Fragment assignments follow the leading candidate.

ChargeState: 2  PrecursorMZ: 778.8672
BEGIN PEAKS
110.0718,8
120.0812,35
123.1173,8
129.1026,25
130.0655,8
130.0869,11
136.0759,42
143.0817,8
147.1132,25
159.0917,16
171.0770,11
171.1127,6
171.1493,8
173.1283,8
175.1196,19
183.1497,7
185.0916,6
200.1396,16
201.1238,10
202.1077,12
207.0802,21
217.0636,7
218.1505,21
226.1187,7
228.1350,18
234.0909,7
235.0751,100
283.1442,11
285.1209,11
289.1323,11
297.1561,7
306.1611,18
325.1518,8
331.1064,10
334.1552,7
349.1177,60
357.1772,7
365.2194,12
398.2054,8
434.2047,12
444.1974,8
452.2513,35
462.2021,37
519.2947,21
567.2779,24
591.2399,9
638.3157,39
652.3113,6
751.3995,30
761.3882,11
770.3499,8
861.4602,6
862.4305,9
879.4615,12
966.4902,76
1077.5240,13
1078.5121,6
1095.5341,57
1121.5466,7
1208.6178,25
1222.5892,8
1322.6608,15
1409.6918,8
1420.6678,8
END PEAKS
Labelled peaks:
120.08 immonium F
129.10 y1-H2O
130.09 y1-NH3
147.11 y1
171.08 b2-CH4SO
200.14 y2-H2O
201.12 y2-NH3
207.08 a2
217.06 b2-H2O
218.15 y2
228.14 NL internal
235.08 b2
285.12 b3-CH4SO
331.11 b3-H2O
349.12 b3
357.18 NLE internal
365.22 y3
398.21 b4-CH4SO
434.20 a4
452.25 y4
462.20 b4
567.28 y5
591.24 b5
638.32 y6
751.40 y7
770.35 parent-NH3^2
862.43 y8-NH3
879.46 y8
966.49 y9
1077.52 y10-H2O
1078.51 y10-NH3
1095.53 y10
1208.62 y11
1322.66 y12
1409.69 y13
Proposed peptide: M(ox)SNLESQLADSFAK
Probability correct: 0.99
PTMs: oxidation on M1 | Chemical formula: C65H105N17O25S | Error: +0.7 ppm | Explained intensity: 73% | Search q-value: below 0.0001 | From protein: Phosphoadenylyl-sulfate reductase (Thioredoxin) (Esi_0274_0029, D7FUM6) | Species: Ectocarpus siliculosus | Neutral mass: 1555.720 Da | Residues the ladder does not order: none

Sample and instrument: Sample origin: Ectocarpus siliculosus. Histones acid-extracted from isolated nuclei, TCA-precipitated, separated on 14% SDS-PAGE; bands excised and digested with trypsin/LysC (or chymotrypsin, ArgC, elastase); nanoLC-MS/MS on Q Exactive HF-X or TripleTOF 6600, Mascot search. Digestion: trypsin. Peptides were fragmented with HCD and the spectra were recorded on Q Exactive HF-X.